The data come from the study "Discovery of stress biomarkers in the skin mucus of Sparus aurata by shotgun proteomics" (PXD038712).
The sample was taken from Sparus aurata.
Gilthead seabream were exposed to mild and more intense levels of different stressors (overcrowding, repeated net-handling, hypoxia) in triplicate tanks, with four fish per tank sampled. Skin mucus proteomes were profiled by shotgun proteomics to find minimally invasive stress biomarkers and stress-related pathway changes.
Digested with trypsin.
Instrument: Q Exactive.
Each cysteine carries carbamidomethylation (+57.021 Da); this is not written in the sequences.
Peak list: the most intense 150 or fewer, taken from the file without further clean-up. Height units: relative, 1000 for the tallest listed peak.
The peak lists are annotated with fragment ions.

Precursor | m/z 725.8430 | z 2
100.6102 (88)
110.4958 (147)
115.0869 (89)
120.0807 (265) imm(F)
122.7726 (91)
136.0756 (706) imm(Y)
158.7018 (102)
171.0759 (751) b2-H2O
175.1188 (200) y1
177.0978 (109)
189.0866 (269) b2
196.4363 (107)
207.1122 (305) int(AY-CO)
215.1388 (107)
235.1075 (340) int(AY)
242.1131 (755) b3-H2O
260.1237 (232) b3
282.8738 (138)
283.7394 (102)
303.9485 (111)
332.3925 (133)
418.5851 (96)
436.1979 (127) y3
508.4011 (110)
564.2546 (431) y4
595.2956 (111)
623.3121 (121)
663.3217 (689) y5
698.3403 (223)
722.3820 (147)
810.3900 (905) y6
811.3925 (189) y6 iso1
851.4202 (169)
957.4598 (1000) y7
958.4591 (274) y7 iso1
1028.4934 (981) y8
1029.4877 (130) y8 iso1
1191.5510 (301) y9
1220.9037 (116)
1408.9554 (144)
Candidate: TSAYAFFVQTCR
Reliability: 99%
Calculated mass: 1449.6711 Da; Error: +0.2 ppm; Matched intensity: 78%; Source protein: High mobility group protein B2 (hmgb2b, A0A671UKL0); Measured neutral mass: 1449.671 Da; Order not shown by the fragments: T1-S2, T10-C11